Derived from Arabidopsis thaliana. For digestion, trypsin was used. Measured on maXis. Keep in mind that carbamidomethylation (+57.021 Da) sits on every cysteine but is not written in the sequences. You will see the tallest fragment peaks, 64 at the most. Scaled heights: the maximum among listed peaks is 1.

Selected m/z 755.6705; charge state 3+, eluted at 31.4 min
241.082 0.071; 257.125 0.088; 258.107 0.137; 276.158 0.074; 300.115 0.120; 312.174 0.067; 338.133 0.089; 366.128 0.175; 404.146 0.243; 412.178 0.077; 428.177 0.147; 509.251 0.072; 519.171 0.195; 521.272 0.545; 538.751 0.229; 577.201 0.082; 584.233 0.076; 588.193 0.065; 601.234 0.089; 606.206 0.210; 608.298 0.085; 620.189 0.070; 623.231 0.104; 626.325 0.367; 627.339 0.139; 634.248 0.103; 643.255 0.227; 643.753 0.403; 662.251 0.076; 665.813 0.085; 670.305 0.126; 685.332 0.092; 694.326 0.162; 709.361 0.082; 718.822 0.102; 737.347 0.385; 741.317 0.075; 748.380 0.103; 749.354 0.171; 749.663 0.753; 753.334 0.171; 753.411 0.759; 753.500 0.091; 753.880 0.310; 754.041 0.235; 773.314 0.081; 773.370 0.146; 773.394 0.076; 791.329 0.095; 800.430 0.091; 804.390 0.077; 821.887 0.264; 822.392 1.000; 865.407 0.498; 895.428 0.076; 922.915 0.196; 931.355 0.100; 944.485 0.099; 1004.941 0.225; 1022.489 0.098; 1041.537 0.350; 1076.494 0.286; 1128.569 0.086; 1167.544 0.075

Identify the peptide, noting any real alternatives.
QEYDSPASGDSSPPHSSFIEK
Chance of being right: 0.99
Could also be: none close

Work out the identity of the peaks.
m/z 749.66: precursor-H2O^3+
m/z 521.27: y9^2+
m/z 865.41: y17^2+
m/z 1041.54: y9
m/z 821.89: y16^2+
m/z 404.15: b3-NH3
m/z 606.21: b5-NH3
m/z 922.92: y18^2+
m/z 519.17: b4-NH3
m/z 366.13: int. YDS
m/z 694.33: y13^2+
m/z 428.18: int. PASGD
m/z 773.37: y15^2+
m/z 258.11: b2
m/z 623.23: b5
m/z 944.49: y8
m/z 791.33: b7
m/z 685.33: y13-H2O^2+
m/z 1128.57: y10
m/z 608.30: y11^2+
m/z 665.81: y12^2+
m/z 773.31: b7-H2O
m/z 276.16: y2
m/z 241.08: b2-NH3
m/z 312.17: y5^2+

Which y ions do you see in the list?
y2, y5, y8, y9, y10, y11, y12, y13, y15, y16, y17 and y18.

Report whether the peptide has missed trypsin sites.
None present.

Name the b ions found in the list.
b2, b5 and b7.